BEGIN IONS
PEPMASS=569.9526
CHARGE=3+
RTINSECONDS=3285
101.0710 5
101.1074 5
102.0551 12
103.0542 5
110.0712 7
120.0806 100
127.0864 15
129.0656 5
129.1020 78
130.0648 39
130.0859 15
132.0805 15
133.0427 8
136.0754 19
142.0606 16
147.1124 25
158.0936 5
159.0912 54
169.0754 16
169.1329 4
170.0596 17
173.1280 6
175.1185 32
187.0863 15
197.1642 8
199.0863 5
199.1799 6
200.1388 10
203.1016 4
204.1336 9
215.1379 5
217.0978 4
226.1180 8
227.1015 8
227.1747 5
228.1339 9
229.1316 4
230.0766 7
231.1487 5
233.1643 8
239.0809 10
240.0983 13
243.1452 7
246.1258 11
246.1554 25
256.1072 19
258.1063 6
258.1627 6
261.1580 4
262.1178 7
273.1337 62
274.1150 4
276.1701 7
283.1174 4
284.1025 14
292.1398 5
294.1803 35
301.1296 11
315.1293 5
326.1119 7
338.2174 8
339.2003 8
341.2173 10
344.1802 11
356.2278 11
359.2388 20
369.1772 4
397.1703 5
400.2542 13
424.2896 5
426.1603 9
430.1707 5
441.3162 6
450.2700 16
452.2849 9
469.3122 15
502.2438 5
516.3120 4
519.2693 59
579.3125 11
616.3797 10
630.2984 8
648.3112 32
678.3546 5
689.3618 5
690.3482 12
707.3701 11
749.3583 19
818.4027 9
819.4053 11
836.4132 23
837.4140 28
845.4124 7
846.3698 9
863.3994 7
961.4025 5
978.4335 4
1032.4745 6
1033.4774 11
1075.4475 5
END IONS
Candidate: KNLLFNDNTEC[+57.0215]LAR
Reliability: 99%
Alternative assignments: none close
Modified residues: carbamidomethylation on C11 | Chemical formula: C72H118N22O24S | Theoretical neutral mass: 1706.8410 Da | Precursor mass error: -2.9 ppm
Peak assignments: 120.08 is imm F | 519.27 is y4 | 648.31 is y5 | 175.12 is y1 | 246.16 is y2 | 359.24 is y3 | 749.36 is y6 | 469.31 is b4 | 102.06 is imm E | 356.23 is b3 | 616.38 is b5 | 341.22 is int. NLL | 846.37 is y7-NH3 | 452.28 is b4-NH3 | 630.30 is y5-H2O | 133.04 is imm C(cam) | 226.12 is b2-NH3 | 338.22 is b3-H2O | 339.20 is b3-NH3 | 863.40 is y7 | 243.15 is b2 | 441.32 is a4 | 502.24 is y4-NH3 | 158.09 is y1-NH3 | 961.40 is y8-NH3 | 101.11 is a1 | 1075.45 is y9-NH3 | 978.43 is y8 | 229.13 is y2-NH3

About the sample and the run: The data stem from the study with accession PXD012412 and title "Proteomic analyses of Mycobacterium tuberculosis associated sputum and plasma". Species in the dataset: Mycobacterium tuberculosis and Homo sapiens. Experimental condition: extract: FASP tryptic digest. Protein digestion was performed with trypsin. Tandem mass spectra were obtained on Q Exactive by means of HCD fragmentation.